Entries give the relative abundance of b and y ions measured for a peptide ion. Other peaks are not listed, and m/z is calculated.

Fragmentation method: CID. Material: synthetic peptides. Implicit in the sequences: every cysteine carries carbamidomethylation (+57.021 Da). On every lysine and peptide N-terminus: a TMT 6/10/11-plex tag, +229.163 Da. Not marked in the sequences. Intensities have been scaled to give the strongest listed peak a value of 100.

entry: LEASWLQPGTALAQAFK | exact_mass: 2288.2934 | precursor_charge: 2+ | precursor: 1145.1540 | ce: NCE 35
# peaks
m/z: 343.254 rel_int: 1 ion: b1+
m/z: 376.276 rel_int: 4 ion: y1+
m/z: 472.297 rel_int: 12 ion: b2+
m/z: 523.344 rel_int: 6 ion: y2+
m/z: 543.334 rel_int: 9 ion: b3+
m/z: 594.381 rel_int: 11 ion: y3+
m/z: 630.366 rel_int: 14 ion: b4+
m/z: 722.440 rel_int: 5 ion: y4+
m/z: 793.477 rel_int: 9 ion: y5+
m/z: 816.445 rel_int: 19 ion: b5+
m/z: 906.561 rel_int: 9 ion: y6+
m/z: 929.529 rel_int: 31 ion: b6+
m/z: 977.598 rel_int: 6 ion: y7+
m/z: 1057.588 rel_int: 83 ion: b7+
m/z: 1078.646 rel_int: 3 ion: y8+
m/z: 1135.667 rel_int: 4 ion: y9+
m/z: 1232.720 rel_int: 100 ion: y10+
m/z: 1312.710 rel_int: 1 ion: b10+
m/z: 1360.779 rel_int: 15 ion: y11+
m/z: 1383.747 rel_int: 5 ion: b11+
m/z: 1473.863 rel_int: 11 ion: y12+
m/z: 1496.831 rel_int: 4 ion: b12+
m/z: 1567.868 rel_int: 2 ion: b13+
m/z: 1659.942 rel_int: 4 ion: y13+
m/z: 1695.927 rel_int: 2 ion: b14+
m/z: 1746.974 rel_int: 3 ion: y14+
m/z: 1766.964 rel_int: 2 ion: b15+
m/z: 1914.032 rel_int: 2 ion: b16+
m/z: 1947.054 rel_int: 3 ion: y16+

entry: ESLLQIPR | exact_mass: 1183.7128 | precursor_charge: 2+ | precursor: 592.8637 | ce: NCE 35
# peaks
m/z: 175.119 rel_int: 4 ion: y1+
m/z: 272.172 rel_int: 20 ion: y2+
m/z: 359.213 rel_int: 28 ion: b1+
m/z: 385.256 rel_int: 7 ion: y3+
m/z: 446.245 rel_int: 13 ion: b2+
m/z: 513.314 rel_int: 12 ion: y4+
m/z: 559.329 rel_int: 38 ion: b3+
m/z: 626.398 rel_int: 19 ion: y5+
m/z: 672.413 rel_int: 38 ion: b4+
m/z: 739.482 rel_int: 15 ion: y6+
m/z: 800.472 rel_int: 100 ion: b5+
m/z: 826.515 rel_int: 55 ion: y7+
m/z: 913.556 rel_int: 75 ion: b6+
m/z: 1010.608 rel_int: 6 ion: b7+

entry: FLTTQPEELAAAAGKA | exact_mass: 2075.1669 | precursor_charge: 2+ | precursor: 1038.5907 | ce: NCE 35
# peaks
m/z: 377.239 rel_int: 15 ion: b1+
m/z: 490.323 rel_int: 17 ion: b2+
m/z: 575.371 rel_int: 13 ion: y4+
m/z: 591.370 rel_int: 17 ion: b3+
m/z: 646.409 rel_int: 16 ion: y5+
m/z: 692.418 rel_int: 15 ion: b4+
m/z: 717.446 rel_int: 14 ion: y6+
m/z: 743.409 rel_int: 2 ion: y13++
m/z: 788.483 rel_int: 16 ion: y7+
m/z: 793.933 rel_int: 4 ion: y14++
m/z: 820.477 rel_int: 61 ion: b5+
m/z: 850.475 rel_int: 4 ion: y15++
m/z: 901.567 rel_int: 15 ion: y8+
m/z: 917.529 rel_int: 2 ion: b6+
m/z: 994.067 rel_int: 53 ion: b15++
m/z: 1030.609 rel_int: 4 ion: y9+
m/z: 1046.572 rel_int: 4 ion: b7+
m/z: 1159.652 rel_int: 6 ion: y10+
m/z: 1175.615 rel_int: 13 ion: b8+
m/z: 1256.705 rel_int: 100 ion: y11+
m/z: 1288.699 rel_int: 13 ion: b9+
m/z: 1359.736 rel_int: 10 ion: b10+
m/z: 1384.763 rel_int: 6 ion: y12+
m/z: 1430.773 rel_int: 10 ion: b11+
m/z: 1485.811 rel_int: 12 ion: y13+
m/z: 1501.810 rel_int: 6 ion: b12+
m/z: 1572.847 rel_int: 1 ion: b13+
m/z: 1586.859 rel_int: 13 ion: y14+
m/z: 1699.943 rel_int: 6 ion: y15+

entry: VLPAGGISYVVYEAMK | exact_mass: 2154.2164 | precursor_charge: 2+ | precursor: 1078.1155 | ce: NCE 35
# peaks
m/z: 329.239 rel_int: 25 ion: b1+
m/z: 376.276 rel_int: 12 ion: y1+
m/z: 442.323 rel_int: 56 ion: b2+
m/z: 507.316 rel_int: 14 ion: y2+
m/z: 539.375 rel_int: 3 ion: b3+
m/z: 578.353 rel_int: 28 ion: y3+
m/z: 610.413 rel_int: 10 ion: b4+
m/z: 667.434 rel_int: 8 ion: b5+
m/z: 707.396 rel_int: 18 ion: y4+
m/z: 724.456 rel_int: 16 ion: b6+
m/z: 744.902 rel_int: 3 ion: y11++
m/z: 837.540 rel_int: 18 ion: b7+
m/z: 857.458 rel_int: 5 ion: y14++
m/z: 870.459 rel_int: 42 ion: y5+
m/z: 914.000 rel_int: 13 ion: y15++
m/z: 924.572 rel_int: 11 ion: b8+
m/z: 969.528 rel_int: 34 ion: y6+
m/z: 1068.596 rel_int: 13 ion: y7+
m/z: 1087.635 rel_int: 9 ion: b9+
m/z: 1186.703 rel_int: 21 ion: b10+
m/z: 1231.659 rel_int: 14 ion: y8+
m/z: 1285.772 rel_int: 20 ion: b11+
m/z: 1318.691 rel_int: 34 ion: y9+
m/z: 1431.776 rel_int: 5 ion: y10+
m/z: 1448.835 rel_int: 9 ion: b12+
m/z: 1488.797 rel_int: 9 ion: y11+
m/z: 1545.818 rel_int: 15 ion: y12+
m/z: 1577.878 rel_int: 11 ion: b13+
m/z: 1616.856 rel_int: 5 ion: y13+
m/z: 1648.915 rel_int: 7 ion: b14+
m/z: 1713.908 rel_int: 100 ion: y14+
m/z: 1779.955 rel_int: 5 ion: b15+
m/z: 1826.992 rel_int: 20 ion: y15+

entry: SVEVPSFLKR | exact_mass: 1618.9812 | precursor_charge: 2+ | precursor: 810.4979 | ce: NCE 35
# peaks
m/z: 317.202 rel_int: 12 ion: b1+
m/z: 416.271 rel_int: 15 ion: b2+
m/z: 488.811 rel_int: 9 ion: y6++
m/z: 532.377 rel_int: 3 ion: y2+
m/z: 538.345 rel_int: 24 ion: y7++
m/z: 545.313 rel_int: 90 ion: b3+
m/z: 602.866 rel_int: 2 ion: y8++
m/z: 644.382 rel_int: 55 ion: b4+
m/z: 645.461 rel_int: 17 ion: y3+
m/z: 652.400 rel_int: 6 ion: y9++
m/z: 723.442 rel_int: 24 ion: b9++
m/z: 741.434 rel_int: 2 ion: b5+
m/z: 792.529 rel_int: 15 ion: y4+
m/z: 828.466 rel_int: 2 ion: b6+
m/z: 879.561 rel_int: 4 ion: y5+
m/z: 975.535 rel_int: 8 ion: b7+
m/z: 976.614 rel_int: 100 ion: y6+
m/z: 1075.682 rel_int: 39 ion: y7+
m/z: 1088.619 rel_int: 3 ion: b8+
m/z: 1204.725 rel_int: 21 ion: y8+
m/z: 1303.794 rel_int: 12 ion: y9+
m/z: 1445.877 rel_int: 18 ion: b9+